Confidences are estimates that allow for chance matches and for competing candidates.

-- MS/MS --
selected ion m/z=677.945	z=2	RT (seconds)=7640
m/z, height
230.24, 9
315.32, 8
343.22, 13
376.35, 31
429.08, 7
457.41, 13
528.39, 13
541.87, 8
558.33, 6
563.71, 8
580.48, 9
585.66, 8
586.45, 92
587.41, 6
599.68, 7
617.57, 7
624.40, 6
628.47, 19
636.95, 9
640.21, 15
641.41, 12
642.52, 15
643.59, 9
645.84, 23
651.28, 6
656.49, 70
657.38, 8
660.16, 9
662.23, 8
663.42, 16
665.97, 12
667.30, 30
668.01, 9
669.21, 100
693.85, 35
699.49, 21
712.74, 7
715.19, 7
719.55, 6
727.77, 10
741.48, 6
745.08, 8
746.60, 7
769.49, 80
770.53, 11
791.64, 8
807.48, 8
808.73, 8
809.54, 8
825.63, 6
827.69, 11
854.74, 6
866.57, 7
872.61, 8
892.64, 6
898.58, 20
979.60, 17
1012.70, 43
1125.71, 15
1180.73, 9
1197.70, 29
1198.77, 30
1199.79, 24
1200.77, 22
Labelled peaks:
315.32 a1
343.22 b1
376.35 y1
457.41 b2
528.39 b3
586.45 y3
587.41 y3 13C
628.47 a4
656.49 b4
657.38 b4 13C
669.21 precursor-H2O^2+
699.49 y4
741.48 a5
769.49 b5
770.53 b5 13C
827.69 y5
866.57 b6
898.58 y6
979.60 b7
1012.70 y7
Possible sequences:
1. [+229.1629]-INAQLPLK[+229.1629] (prob. 0.99)
Chemical formula: C57[13C]8H113N13[15N]2O15
Monoisotopic mass: 1353.8750 Da
Cleavages seen: 7 of 7
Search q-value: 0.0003
From protein: Dephospho-CoA kinase domain-containing protein (Dcakd, Q8BHC4)
Taxon: Mus musculus
Residues the ladder does not order: none

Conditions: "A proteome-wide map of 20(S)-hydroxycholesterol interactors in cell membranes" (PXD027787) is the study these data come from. Sample species: Mus musculus. Biotinylated probe pulldowns from NIH3T3 cell lysates; on-bead reduction, alkylation and trypsin digestion; C18 stage-tip desalting; TMT6/TMT10 labelling or label-free; Orbitrap Eclipse with real-time search and Q Exactive HF. Recorded for this sample: strain: NIH3T3; material: cell lysate; extract: biotinylated 20(S)-hydroxycholesterol probe pulldown; method: TMT6plex labelling, real-time search. Enzymatic digestion was performed using trypsin. Precursor fragmentation: CID. MS2 resolution: low (0.5 m/z tolerance).